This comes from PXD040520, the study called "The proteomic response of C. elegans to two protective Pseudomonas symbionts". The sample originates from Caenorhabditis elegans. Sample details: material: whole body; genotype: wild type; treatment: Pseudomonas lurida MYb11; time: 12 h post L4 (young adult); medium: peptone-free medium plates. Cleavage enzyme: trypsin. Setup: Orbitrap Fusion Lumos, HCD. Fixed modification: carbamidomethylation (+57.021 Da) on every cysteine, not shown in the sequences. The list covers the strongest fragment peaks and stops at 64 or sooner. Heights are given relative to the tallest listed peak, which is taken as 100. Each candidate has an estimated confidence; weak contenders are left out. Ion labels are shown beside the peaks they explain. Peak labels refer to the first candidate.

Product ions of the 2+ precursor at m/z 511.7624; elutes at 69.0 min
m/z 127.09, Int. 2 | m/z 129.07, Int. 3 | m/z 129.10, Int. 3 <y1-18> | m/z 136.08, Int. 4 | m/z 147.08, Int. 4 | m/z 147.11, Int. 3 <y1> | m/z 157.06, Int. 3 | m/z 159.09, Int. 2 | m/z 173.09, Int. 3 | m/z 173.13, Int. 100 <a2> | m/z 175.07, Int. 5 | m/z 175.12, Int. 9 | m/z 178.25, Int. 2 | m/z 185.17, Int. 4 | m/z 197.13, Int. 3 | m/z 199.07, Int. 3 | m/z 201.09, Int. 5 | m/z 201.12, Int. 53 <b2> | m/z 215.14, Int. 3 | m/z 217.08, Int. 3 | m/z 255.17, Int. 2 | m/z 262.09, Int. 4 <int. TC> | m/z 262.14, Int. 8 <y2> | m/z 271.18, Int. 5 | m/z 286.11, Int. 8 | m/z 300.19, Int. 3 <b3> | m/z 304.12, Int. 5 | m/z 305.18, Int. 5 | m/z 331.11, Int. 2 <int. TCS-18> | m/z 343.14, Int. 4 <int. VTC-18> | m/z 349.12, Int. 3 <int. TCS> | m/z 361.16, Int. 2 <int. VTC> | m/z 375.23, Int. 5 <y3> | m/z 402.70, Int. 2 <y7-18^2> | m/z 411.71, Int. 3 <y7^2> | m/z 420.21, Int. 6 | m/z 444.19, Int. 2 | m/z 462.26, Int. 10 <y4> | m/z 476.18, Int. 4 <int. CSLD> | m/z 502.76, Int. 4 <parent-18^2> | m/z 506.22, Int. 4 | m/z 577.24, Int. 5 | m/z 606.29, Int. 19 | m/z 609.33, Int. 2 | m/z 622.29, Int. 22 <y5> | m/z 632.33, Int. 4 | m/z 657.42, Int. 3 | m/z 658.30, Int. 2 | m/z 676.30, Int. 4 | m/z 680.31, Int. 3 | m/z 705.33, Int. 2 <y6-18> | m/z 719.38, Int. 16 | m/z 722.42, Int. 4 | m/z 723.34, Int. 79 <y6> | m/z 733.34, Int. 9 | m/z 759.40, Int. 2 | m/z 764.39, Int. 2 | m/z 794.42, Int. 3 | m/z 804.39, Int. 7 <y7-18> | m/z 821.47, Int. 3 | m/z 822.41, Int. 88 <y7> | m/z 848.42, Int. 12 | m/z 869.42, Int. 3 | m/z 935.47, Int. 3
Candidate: SLVTCSLDK [0.99]
Mods: only the fixed ones
Molecular formula: C42H75N11O16S
Calculated monoisotopic mass: 1021.5114 Da
Mass error: -1.1 ppm
Share of listed intensity explained: 68%
Protein: Pre-mRNA-processing factor 19 (prp-19, Q10051)
Location: 477-485